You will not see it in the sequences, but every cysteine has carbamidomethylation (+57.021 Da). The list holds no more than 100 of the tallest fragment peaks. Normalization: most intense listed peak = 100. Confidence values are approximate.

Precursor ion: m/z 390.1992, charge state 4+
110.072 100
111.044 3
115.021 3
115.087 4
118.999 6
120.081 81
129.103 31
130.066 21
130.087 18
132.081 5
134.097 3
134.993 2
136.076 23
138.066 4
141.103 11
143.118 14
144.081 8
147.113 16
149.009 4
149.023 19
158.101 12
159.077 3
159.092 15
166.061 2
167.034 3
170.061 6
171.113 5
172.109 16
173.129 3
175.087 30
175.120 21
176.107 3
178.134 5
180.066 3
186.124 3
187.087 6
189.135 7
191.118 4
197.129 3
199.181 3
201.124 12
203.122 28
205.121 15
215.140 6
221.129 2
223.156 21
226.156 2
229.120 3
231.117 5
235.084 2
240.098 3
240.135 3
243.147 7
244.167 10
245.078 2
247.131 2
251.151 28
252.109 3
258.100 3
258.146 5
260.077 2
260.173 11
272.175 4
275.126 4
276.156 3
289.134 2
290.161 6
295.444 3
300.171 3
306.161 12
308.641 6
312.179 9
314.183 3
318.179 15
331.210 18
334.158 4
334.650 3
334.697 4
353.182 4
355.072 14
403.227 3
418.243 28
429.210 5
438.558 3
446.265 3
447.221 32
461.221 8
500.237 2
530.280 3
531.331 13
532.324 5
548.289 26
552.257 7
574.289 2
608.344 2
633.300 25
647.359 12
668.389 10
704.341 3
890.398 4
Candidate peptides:
  HLWDSNHHLSAAR(me)	high, 90%
PTMs: methylation on R13; Elemental formula: C68H100N24O19; Calculated mass: 1556.7597 Da; Mass error: +5.1 ppm; Matched intensity: 29%; Cleavages seen: 9 of 12; Order not fixed by the main ion series: H1-L2, W3-D4, S5-N6
Peaks accounted for: {"imm. H": 110.072, "y4": 418.243, "b2": 251.151, "a2": 223.156, "y3": 331.210, "y1-NH3": 172.109, "imm. W": 159.092, "y5": 531.331, "y2": 260.173, "y6": 668.389, "y2-NH3": 243.147, "y1": 189.135, "b4": 552.257, "y6++": 334.697, "b7": 890.398, "y7++": 403.227, "y3-NH3": 314.183}

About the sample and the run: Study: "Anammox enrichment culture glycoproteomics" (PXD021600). Organisms in this study: Candidatus Kuenenia stuttgartensis and Candidatus Brocadia sapporoensis. Sample conditions: material: enrichment culture biomass. Protein digestion was performed with trypsin. Mass spectrometer: Q Exactive. Fragmentation method: HCD.